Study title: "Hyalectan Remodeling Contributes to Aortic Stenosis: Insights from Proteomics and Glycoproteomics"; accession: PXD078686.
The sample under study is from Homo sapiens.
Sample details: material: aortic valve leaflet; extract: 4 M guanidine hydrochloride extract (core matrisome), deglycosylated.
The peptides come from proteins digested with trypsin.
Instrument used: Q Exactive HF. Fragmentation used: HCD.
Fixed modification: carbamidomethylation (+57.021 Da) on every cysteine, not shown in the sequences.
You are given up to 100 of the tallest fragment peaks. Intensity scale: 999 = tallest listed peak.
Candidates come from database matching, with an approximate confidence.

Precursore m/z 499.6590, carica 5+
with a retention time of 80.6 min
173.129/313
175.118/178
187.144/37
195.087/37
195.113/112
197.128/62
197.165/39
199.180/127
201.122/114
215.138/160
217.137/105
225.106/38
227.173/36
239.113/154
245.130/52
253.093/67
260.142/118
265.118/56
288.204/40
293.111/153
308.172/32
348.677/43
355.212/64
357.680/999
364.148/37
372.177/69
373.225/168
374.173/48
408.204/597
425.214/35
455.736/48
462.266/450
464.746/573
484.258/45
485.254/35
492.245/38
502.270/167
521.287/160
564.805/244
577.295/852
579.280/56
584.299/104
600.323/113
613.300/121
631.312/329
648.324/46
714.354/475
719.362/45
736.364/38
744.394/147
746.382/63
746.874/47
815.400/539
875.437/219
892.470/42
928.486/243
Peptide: KMLEEIMKYEASILTHDSSIR (prob. 0.99)
Modified residues: none
Theoretical neutral mass: 2493.2607 Da
Matched intensity: 92%
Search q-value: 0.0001
Source protein: Fibrinogen gamma chain (FGG, P02679)
Observed mass: 2493.259 Da
Order taken from the database: K1-M2, Y9-E10
What each peak is:
357.680,y6^2+
577.295,y5
408.204,y7^2+
464.746,y8^2+
815.400,y7
714.354,y6
462.266,y4
631.312,b5
173.129,internal SI-28
564.805,y10^2+
928.486,y8
875.437,b7
175.118,y1
373.225,b3
502.270,b4
215.138,internal LT
521.287,y9^2+
239.113,internal TH
293.111,internal YE
744.394,b6
613.300,b5-18
260.142,b2
201.122,internal SI
600.323,y11^2+
217.137,internal ML-28
584.299,y15^3+
372.177,internal LEE
253.093,internal HD
746.382,y13^2+
197.128,internal LT-18
265.118,internal YE-28
245.130,internal ML
374.173,internal MLE
455.736,y8-18^2+
648.324,b10^2+
484.258,b4-18
348.677,y6-18^2+
288.204,y2
492.245,internal KYEA
736.364,b19^3+
187.144,internal LT-28
364.148,internal YEA
425.214,y18^5+